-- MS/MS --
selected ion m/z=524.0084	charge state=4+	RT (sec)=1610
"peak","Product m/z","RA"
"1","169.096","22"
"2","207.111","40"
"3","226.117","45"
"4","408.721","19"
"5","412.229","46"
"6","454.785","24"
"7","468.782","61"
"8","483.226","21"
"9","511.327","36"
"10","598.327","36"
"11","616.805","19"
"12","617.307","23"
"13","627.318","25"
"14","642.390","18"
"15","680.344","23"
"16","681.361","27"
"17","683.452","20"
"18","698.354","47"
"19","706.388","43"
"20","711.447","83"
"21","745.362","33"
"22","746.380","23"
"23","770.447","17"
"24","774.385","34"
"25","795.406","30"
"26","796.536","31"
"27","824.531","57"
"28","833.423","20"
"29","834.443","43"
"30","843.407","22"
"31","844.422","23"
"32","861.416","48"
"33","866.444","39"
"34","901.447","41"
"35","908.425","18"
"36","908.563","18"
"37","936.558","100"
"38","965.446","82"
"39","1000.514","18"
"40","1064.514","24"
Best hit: YAGRPASASPAVGYM[+15.9949]SVHQK
P(correct): 90%
Other contenders: -
Modifications: oxidation on M15
Chemical formula: C91H141N27O28S
Monoisotopic mass: 2092.0160 Da
Precursor mass error: -5.5 ppm
Cleavages seen: 9 of 19
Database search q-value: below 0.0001
Precursor neutral mass: 2092.004 Da
Residues the ladder does not order: Y1-G3, R4-A8, P10-A11, S16-V17, H18-K20
Explained peaks: {"a2": 207.11, "y3": 412.23, "y8^2": 483.23, "y5": 598.33, "y11^2": 616.81, "y11^2 13C": 617.31, "y6-CH4SO": 681.36, "y6": 745.36, "b8": 774.39, "a9": 833.42, "b9-H2O": 843.41, "y7-CH4SO": 844.42, "b9": 861.42, "y17^2": 901.45, "y7": 908.43, "y8": 965.45, "y9-CH4SO": 1000.51, "y9": 1064.51}

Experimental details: Proteolysis: trypsin. Fragmentation: HCD; instrument: Orbitrap Fusion Lumos.